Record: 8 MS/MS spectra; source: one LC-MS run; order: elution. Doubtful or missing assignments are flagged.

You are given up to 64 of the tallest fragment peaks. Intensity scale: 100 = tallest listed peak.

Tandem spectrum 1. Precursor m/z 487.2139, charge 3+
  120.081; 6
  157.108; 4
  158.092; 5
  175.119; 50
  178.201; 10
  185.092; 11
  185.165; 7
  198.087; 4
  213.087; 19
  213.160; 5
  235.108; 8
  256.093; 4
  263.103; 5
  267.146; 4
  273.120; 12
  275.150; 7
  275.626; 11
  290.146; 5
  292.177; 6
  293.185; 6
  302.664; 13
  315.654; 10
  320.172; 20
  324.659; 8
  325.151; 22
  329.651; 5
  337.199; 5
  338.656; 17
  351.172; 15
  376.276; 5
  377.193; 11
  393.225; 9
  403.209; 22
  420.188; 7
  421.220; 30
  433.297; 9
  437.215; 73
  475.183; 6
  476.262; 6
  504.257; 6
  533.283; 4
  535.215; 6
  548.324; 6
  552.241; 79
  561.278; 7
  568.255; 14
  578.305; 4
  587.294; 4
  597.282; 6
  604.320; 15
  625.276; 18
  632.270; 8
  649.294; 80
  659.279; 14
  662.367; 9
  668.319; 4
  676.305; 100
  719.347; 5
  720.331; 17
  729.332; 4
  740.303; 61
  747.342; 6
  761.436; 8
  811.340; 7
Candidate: RYTM(+15.99)GDAPDFDR 99%
Error: +0.1 ppm
Peak assignments: y1 = 175.12; y2 = 290.15; y3 = 437.22; y4 = 552.24; y5 = 649.29; y5++ = 325.15; y6 = 720.33; b2 = 320.17; b3 = 421.22; b4 = 568.26; b5 = 625.28; b6 = 740.30; b7 = 811.34; y1-H2O = 157.11; y1-NH3 = 158.09; y2-NH3 = 273.12; y3-NH3 = 420.19; y4-NH3 = 535.22; y5-NH3 = 632.27; b3-H2O = 403.21; b4-CH4SO = 504.26; b4-H2O++ = 275.63; b5-CH4SO = 561.28; b6-CH4SO = 676.31; b7-CH4SO = 747.34; a2 = 292.18; a3 = 393.23; a5 = 597.28; int(PD-CO) = 185.09; int(PD) = 213.09; int(DF-CO) = 235.11; int(DF) = 263.10; int(PDFD) = 475.18; F immonium = 120.08

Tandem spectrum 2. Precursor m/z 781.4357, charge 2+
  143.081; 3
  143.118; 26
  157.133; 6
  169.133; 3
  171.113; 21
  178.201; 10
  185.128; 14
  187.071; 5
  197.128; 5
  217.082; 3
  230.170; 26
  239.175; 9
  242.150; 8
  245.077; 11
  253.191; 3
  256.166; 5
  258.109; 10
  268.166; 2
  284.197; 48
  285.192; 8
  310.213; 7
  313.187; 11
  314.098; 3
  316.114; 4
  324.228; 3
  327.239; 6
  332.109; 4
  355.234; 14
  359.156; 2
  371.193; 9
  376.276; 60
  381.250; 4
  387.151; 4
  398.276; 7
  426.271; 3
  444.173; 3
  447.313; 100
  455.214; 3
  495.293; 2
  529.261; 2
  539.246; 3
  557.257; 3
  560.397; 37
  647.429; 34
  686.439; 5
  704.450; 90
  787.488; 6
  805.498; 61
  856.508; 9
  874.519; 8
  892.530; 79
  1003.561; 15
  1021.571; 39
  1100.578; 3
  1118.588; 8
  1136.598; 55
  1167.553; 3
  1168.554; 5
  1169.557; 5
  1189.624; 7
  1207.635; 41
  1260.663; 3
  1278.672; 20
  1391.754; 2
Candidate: GILAADESTGSIAK(+229.16) 99%
Error: +0.4 ppm
Peak assignments: y1 = 376.28; y2 = 447.31; y3 = 560.40; y4 = 647.43; y5 = 704.45; y6 = 805.50; y7 = 892.53; y8 = 1021.57; y9 = 1136.60; y10 = 1207.64; y11 = 1278.67; y12 = 1391.75; b2 = 171.11; b3 = 284.20; b4 = 355.23; b5 = 426.27; y5-H2O = 686.44; y6-H2O = 787.49; y7-H2O = 874.52; y8-H2O = 1003.56; y9-H2O = 1118.59; y10-H2O = 1189.62; y11-H2O = 1260.66; a2 = 143.12; a4 = 327.24; a5 = 398.28; int(AA) = 143.08; int(LA-CO) = 157.13; int(LA) = 185.13; int(AD) = 187.07; int(ES) = 217.08; int(DE) = 245.08; int(LAA) = 256.17; int(AAD) = 258.11; int(DES-H2O) = 314.10; int(ADE) = 316.11; int(DES) = 332.11; int(LAAD) = 371.19; int(AADE) = 387.15; whole tag = 230.17

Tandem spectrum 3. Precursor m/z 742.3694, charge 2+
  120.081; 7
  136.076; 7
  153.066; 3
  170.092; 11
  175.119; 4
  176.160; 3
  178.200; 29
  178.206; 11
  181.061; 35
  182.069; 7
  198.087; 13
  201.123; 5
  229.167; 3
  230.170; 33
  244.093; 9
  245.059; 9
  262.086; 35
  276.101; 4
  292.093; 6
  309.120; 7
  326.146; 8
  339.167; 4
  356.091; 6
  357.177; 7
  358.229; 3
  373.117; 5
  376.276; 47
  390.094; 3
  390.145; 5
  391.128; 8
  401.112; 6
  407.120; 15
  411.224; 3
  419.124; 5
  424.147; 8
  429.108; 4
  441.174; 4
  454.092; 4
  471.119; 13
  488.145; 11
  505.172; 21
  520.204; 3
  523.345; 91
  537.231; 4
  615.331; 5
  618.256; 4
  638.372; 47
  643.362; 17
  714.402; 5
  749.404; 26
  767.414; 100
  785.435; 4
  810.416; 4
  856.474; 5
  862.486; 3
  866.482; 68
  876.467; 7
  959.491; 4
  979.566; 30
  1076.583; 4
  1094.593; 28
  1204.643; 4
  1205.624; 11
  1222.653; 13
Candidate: NM(+15.99)QDLVEDFK(+229.16) 99%
Error: +1.0 ppm
Peak assignments: y1 = 376.28; y2 = 523.35; y3 = 638.37; y4 = 767.41; y5 = 866.48; y6 = 979.57; y7 = 1094.59; y8 = 1222.65; b2 = 262.09; b3 = 390.15; b4 = 505.17; b5 = 618.26; y4-H2O = 749.40; y7-H2O = 1076.58; y8-H2O = 1204.64; y8-NH3 = 1205.62; b2-CH4SO = 198.09; b2-NH3 = 245.06; b3-CH4SO = 326.15; b3-NH3 = 373.12; b4-CH4SO = 441.17; b4-NH3 = 488.15; int(QD) = 244.09; int(M(+15.99)Q) = 276.10; int(QDL) = 357.18; int(M(+15.99)QD) = 391.13; F immonium = 120.08; whole tag = 230.17

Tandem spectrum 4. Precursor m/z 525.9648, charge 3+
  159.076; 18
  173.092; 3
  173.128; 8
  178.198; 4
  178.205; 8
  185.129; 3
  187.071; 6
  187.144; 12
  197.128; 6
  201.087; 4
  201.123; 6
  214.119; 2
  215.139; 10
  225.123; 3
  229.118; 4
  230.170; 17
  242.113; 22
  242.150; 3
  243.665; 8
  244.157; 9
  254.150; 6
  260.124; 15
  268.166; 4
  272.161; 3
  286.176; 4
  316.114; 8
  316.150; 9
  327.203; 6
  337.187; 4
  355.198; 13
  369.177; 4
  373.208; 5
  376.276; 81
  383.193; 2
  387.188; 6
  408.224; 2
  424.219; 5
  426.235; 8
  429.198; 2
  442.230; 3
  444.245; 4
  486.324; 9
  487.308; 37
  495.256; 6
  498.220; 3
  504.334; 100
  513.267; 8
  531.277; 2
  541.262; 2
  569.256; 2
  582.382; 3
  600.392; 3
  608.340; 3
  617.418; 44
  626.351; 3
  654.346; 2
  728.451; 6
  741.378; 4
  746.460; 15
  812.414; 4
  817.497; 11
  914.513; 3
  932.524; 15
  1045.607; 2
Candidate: SATLASIDAELQK(+229.16) 99%
Error: +0.5 ppm | Taxon: Mus musculus
Peak assignments: y1 = 376.28; y2 = 504.33; y3 = 617.42; y4 = 746.46; y5 = 817.50; y6 = 932.52; y7 = 1045.61; b2 = 159.08; b3 = 260.12; b4 = 373.21; b5 = 444.25; b6 = 531.28; y2-H2O = 486.32; y2-NH3 = 487.31; y2-NH3++ = 244.16; y3-NH3 = 600.39; y4-H2O = 728.45; y6-H2O = 914.51; b3-H2O = 242.11; b4-H2O = 355.20; b5-H2O = 426.24; b6-H2O = 513.27; b7-H2O = 626.35; b8-H2O = 741.38; b9-H2O = 812.41; int(AT) = 173.09; int(SI-CO) = 173.13; int(LA) = 185.13; int(DA) = 187.07; int(TL-CO) = 187.14; int(TL-H2O) = 197.13; int(AE) = 201.09; int(SI) = 201.12; int(TL) = 215.14; int(ID) = 229.12; int(LQ) = 242.15; int(LAS-H2O) = 254.15; int(ATL-H2O) = 268.17; int(LAS) = 272.16; int(ATL) = 286.18; int(DAE) = 316.11; int(SID) = 316.15; int(ASID) = 387.19; int(IDAE) = 429.20; int(AELQ) = 442.23; whole tag = 230.17

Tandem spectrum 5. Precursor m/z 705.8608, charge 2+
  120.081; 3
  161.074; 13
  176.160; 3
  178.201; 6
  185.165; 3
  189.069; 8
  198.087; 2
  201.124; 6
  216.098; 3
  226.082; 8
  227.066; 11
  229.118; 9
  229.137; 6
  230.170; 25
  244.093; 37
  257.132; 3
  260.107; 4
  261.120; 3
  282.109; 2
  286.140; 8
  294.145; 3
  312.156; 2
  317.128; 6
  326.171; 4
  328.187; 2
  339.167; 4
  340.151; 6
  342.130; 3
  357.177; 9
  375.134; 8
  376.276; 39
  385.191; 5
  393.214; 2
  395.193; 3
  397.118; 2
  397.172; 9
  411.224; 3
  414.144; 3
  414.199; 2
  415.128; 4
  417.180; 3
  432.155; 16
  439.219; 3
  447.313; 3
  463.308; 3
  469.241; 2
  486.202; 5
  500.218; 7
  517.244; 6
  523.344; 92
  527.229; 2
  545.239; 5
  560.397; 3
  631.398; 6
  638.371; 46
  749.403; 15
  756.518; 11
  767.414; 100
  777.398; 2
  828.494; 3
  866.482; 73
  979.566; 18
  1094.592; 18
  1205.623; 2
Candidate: GMQDLVEDFK(+229.16) 99%
Error: +0.5 ppm | Taxon: Homo sapiens
Peak assignments: y1 = 376.28; y2 = 523.34; y3 = 638.37; y4 = 767.41; y5 = 866.48; y6 = 979.57; y7 = 1094.59; b2 = 189.07; b3 = 317.13; b4 = 432.16; b5 = 545.24; y4-H2O = 749.40; y8-NH3 = 1205.62; b4-H2O = 414.14; b4-NH3 = 415.13; b5-H2O = 527.23; a2 = 161.07; a5 = 517.24; int(DL-CO) = 201.12; int(QD-CO) = 216.10; int(DL) = 229.12; int(QD) = 244.09; int(MQ) = 260.11; int(DLV) = 328.19; int(QDL) = 357.18; int(MQD) = 375.13; F immonium = 120.08; whole tag = 230.17

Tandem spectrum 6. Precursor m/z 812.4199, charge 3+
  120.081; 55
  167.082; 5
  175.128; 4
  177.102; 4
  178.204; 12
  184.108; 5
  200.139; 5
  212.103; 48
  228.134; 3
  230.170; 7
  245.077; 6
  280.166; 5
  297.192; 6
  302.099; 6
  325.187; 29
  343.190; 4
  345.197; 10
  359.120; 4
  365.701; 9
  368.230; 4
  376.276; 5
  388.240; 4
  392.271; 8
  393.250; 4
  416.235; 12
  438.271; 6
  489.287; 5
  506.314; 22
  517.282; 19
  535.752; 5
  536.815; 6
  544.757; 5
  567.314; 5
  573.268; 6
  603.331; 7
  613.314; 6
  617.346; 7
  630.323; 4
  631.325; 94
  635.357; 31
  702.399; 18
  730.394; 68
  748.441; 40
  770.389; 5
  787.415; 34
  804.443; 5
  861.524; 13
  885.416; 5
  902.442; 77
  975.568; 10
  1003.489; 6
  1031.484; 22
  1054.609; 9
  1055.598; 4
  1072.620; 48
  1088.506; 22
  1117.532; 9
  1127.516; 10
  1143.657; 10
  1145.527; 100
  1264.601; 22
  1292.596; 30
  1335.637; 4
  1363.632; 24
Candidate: unknown

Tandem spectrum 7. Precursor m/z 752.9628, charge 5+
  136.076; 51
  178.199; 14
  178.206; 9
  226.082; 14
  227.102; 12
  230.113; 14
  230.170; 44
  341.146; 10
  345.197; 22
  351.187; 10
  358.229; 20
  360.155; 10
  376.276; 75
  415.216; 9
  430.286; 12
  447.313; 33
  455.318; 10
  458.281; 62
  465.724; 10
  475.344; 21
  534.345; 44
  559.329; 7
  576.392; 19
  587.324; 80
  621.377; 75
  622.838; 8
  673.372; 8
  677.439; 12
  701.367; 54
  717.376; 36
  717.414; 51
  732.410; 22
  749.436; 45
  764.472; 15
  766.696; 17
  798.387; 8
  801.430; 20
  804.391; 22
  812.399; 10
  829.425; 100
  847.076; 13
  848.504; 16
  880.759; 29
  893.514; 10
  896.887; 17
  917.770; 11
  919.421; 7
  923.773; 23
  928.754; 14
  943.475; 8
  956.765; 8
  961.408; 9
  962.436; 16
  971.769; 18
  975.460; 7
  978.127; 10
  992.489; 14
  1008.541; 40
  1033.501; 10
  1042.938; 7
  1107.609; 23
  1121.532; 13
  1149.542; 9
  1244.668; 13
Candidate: (+229.16)-DIENQYETQITQIEHEVSSSGQEVQSSAK(+229.16) with a calcium ion in place of two protons (+37.947 Da); the site is not settled 90%
Taxon: Homo sapiens
Peak assignments: y1 = 376.28; y2 = 447.31; y3 = 534.35; y4 = 621.38; y5 = 749.44; y6 = 848.50; y19++ = 1149.54; y19+++ = 766.70; y20+++ = 804.39; y21+++ = 847.08; y22+++ = 880.76; y23+++ = 923.77; y24+++ = 978.13; b1 = 345.20; b2 = 458.28; b3 = 587.32; b4 = 701.37; b5 = 829.43; b6 = 992.49; b7 = 1121.53; y5-NH3 = 732.41; b5-NH3 = 812.40; b6-NH3 = 975.46; a2 = 430.29; a3 = 559.33; a4 = 673.37; a5 = 801.43; int(TQ) = 230.11; Y immonium = 136.08; whole tag = 230.17

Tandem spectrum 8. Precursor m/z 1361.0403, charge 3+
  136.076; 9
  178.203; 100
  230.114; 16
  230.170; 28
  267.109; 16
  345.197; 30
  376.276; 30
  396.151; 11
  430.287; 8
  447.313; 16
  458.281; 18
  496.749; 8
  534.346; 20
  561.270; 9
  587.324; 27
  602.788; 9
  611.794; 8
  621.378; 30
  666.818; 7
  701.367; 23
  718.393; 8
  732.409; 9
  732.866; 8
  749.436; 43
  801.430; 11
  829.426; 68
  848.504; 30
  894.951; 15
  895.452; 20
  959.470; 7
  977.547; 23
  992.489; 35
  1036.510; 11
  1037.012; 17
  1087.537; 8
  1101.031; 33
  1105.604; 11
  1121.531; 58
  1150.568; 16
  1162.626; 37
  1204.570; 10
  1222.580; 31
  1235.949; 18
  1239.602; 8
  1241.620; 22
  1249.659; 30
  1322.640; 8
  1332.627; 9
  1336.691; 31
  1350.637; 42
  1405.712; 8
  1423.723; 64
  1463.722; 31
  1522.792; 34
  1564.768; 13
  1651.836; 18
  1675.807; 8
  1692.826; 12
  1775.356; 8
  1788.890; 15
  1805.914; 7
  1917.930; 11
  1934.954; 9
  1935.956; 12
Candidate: (+229.16)-K(+229.16)DIENQYETQITQIEHEVSSSGQEVQSSAK(+229.16) as its M+1 isotope 98%
Taxon: Homo sapiens
Peak assignments: y1 = 376.28; y2 = 447.31; y3 = 534.35; y4 = 621.38; y5 = 749.44; y6 = 848.50; y7 = 977.55; y8 = 1105.60; y9 = 1162.63; y10 = 1249.66; y11 = 1336.69; y12 = 1423.72; y13 = 1522.79; y14 = 1651.84; y15 = 1788.89; y15++ = 894.95; y16 = 1917.93; y16++ = 959.47; y2-NH3 = 430.29; y5-NH3 = 732.41; y12-H2O = 1405.71; int(EHE) = 396.15; Y immonium = 136.08; whole tag = 230.17; y15++ isotope = 895.45

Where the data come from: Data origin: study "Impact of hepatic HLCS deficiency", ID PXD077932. The sample material stems from Mus musculus. Sample conditions: run type: fraction series; material: liver; genotype: Hlcs floxed; time: 24 h fasted; tmt mix: eGFP-injected control and iCre-injected Hlcs liver knockout; fraction: 21. Enzymatic digestion was performed using trypsin. Spectra from Orbitrap Fusion Lumos, fragmentation method HCD.